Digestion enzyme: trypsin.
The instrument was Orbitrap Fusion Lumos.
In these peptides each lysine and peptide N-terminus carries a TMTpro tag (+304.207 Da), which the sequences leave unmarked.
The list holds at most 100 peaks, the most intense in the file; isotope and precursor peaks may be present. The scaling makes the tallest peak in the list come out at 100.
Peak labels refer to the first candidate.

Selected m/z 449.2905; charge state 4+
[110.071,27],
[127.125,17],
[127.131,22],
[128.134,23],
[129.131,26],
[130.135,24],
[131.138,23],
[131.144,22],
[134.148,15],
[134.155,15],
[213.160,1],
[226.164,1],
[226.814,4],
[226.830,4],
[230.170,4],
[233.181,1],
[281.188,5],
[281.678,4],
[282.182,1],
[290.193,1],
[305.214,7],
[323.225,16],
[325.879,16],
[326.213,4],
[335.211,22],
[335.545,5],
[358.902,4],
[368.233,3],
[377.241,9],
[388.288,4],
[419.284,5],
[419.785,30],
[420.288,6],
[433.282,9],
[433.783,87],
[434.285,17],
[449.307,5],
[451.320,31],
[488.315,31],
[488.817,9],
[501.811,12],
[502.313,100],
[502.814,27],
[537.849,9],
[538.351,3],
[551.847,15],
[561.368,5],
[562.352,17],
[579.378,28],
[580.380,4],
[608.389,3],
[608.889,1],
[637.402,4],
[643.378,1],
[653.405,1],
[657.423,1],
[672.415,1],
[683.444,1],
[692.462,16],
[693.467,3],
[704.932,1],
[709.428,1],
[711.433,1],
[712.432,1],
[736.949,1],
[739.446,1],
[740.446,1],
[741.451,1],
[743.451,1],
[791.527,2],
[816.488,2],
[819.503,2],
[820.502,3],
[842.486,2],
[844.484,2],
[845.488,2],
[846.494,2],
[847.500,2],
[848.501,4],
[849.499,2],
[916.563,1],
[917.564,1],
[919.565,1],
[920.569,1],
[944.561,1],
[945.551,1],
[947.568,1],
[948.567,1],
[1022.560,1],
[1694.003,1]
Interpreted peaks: -
Possible sequences: unassigned
Precursor neutral mass: 1793.133 Da